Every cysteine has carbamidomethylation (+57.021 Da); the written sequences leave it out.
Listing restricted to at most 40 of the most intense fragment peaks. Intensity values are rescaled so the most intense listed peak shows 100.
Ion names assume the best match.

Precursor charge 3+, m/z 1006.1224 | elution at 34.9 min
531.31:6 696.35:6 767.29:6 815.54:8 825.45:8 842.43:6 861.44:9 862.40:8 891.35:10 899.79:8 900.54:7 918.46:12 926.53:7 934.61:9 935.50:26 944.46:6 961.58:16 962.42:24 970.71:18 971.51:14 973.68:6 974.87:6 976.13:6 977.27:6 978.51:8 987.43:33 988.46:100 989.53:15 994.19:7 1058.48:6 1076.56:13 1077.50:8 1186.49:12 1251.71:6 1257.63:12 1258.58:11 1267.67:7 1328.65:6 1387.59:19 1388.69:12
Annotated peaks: 935.50 b22^2 | 962.42 b23-H2O^2 or b23-NH3^2 | 1387.59 b16 | 1076.56 y13 | 918.46 y11 | 1388.69 b16 M+1 | 1257.63 y16-H2O | 861.44 y10 | 1077.50 y13 M+1 | 815.54 y20^2 | 926.53 b22-H2O^2 | 696.35 b9 | 1058.48 y13-H2O | 531.31 y6 | 1251.71 y30-H2O^2
Putative peptide: DGPAGVAAGAGAM(+15.99)ESEPASVGAAGTGGDSAAGAGQK (prob. 60%)
Measured neutral mass: 3015.345 Da

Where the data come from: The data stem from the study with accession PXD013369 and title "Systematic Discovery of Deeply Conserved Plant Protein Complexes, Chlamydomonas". The biological material was derived from Chlamydomonas reinhardtii. Experimental condition: run type: fraction series; material: whole cells; fraction: 50. The peptides result from digestion with trypsin. The fragmentation method was CID. Fragment m/z values are accurate only to about 0.5.